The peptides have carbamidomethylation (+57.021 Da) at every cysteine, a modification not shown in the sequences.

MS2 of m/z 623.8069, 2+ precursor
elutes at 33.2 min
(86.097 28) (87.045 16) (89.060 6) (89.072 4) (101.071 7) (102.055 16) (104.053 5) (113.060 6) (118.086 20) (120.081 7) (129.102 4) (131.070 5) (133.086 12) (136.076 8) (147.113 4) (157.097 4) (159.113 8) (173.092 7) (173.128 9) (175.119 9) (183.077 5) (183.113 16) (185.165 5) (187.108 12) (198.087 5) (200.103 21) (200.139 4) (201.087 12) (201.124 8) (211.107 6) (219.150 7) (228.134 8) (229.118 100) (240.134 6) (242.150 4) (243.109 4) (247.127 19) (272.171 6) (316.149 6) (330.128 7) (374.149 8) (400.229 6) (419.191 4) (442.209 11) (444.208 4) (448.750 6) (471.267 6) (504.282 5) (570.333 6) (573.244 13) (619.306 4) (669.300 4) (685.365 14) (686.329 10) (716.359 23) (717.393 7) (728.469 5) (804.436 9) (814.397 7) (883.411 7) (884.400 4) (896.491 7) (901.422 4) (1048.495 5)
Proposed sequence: AQMNQIQSVEV (confidence 0.99)
PTMs: none; Formula: C51H87N15O19S; Calculated monoisotopic mass: 1245.6023 Da; Precursor error: -2.5 ppm; Intensity explained: 46%; Cleavages seen: 7 of 10; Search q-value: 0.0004; From protein: Isoform 2 of Ephrin type-B receptor 2 (EPHB2, P29323-2); Location: 976-986
Assigned peaks: 86.097 is immonium L/I | 101.071 is immonium Q | 102.055 is immonium E | 104.053 is immonium M | 118.086 is y1 | 183.077 is b2-NH3 | 200.103 is b2 | 229.118 is y2-H2O | 247.127 is y2 | 316.149 is internal SVE | 374.149 is internal QMN | 444.208 is internal QSVE | 573.244 is b5 | 669.300 is b6-NH3 | 686.329 is b6 | 814.397 is b7 | 883.411 is b8-H2O | 884.400 is b8-NH3 | 901.422 is b8

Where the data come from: Sample species: Homo sapiens. The study asks which vesicles human TRIM72 binds when it is overexpressed in cells. Strep-tagged human TRIM72 was expressed in HEK293T cells and affinity purified, and the microvesicle-containing size exclusion fraction was profiled by proteomics, followed by gene ontology analysis. There is one run and no group comparison. The sample: strain: HEK293T; material: TRIM72-bound microvesicle fraction (size exclusion chromatography); genotype: overexpression of 2xStrep-tagged human TRIM72; time: 48 h after transfection; extract: streptactin affinity purification and size exclusion fraction, FASP digest. The proteins had been digested by trypsin. Fragment spectra were generated by HCD and measured on Q Exactive.